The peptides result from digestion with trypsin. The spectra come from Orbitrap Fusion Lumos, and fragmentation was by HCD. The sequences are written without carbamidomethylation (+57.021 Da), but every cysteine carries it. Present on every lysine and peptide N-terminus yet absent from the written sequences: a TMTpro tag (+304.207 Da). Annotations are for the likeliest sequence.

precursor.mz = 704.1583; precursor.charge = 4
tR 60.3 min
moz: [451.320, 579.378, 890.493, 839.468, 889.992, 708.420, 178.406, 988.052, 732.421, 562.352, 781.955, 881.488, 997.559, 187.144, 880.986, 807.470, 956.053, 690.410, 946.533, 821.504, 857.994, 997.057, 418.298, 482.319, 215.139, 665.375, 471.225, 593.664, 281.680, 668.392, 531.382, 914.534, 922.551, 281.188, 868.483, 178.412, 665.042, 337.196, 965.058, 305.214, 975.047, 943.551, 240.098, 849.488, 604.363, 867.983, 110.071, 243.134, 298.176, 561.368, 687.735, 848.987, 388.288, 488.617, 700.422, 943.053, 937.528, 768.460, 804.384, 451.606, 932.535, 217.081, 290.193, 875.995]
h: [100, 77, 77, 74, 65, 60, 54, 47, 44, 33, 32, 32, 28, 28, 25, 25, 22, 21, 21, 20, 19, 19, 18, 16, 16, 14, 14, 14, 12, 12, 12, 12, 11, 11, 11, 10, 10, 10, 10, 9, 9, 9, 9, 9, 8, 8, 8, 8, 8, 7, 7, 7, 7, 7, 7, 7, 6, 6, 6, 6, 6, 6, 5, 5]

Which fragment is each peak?
451.320 → y1+
579.378 → y2+
890.493 → b12++ iso1
839.468 → b11++
889.992 → b12++
708.420 → y3+
988.052 → b14-H2O++
732.421 → b9++
562.352 → y2-NH3+
781.955 → b10++
881.488 → b12-H2O++ iso1
997.559 → b14++ iso1
187.144 → internal TL-CO
880.986 → b12-H2O++
690.410 → y3-H2O+
946.533 → b13++
821.504 → y4+
997.057 → b14++
418.298 → b1+
482.319 → b5++
215.139 → internal TL
281.680 → y2-NH3++
668.392 → b8++
531.382 → b2+
922.551 → y5+
305.214 → cleaved tag
604.363 → b7++
243.134 → internal LE
561.368 → y2-H2O+
937.528 → b13-H2O++
217.081 → internal DT
290.193 → y2++

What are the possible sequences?
IIYLRPM[Oxidation]QQVDTLTLEQK, 99%